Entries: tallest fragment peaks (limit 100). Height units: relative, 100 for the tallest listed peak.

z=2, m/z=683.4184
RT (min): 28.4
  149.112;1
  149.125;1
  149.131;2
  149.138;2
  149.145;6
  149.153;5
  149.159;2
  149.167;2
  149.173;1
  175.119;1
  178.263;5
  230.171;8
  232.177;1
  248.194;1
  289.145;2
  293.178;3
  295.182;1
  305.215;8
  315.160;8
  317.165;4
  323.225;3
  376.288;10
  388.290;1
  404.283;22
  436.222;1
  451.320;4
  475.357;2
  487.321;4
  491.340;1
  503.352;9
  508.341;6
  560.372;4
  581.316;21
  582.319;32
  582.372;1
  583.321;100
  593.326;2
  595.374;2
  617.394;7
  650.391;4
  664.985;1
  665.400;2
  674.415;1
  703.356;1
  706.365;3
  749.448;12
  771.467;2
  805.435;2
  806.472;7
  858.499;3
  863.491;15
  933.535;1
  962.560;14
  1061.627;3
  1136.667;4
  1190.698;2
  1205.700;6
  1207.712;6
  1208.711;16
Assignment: (+304.21)-VVGGPGSGK(+304.21) [99%]
Theoretical neutral mass: 1364.8273 Da; Mass error: -3.7 ppm; Intensity explained: 32%; Species: Mus musculus; Measured neutral mass: 1364.822 Da; Specificity: one end was not made by the enzyme
What each peak is:
mz,ion
404.283,b1+
863.491,y7+
962.560,y8+
749.448,y5+
376.288,a1+
503.352,b2+
305.215,tag ion
617.394,b4+
806.472,y6+
508.341,y2+
560.372,b3+
451.320,y1+
858.499,b7+
595.374,y3+
771.467,b6+
475.357,a2+
674.415,parent-H2O++

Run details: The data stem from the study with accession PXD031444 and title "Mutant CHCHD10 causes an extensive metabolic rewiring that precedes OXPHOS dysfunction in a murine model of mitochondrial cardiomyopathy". Sample source (organism): Mus musculus. Experimental condition: material: heart. Protein cleavage by trypsin. Instrument = Orbitrap Fusion Lumos; fragmentation = HCD.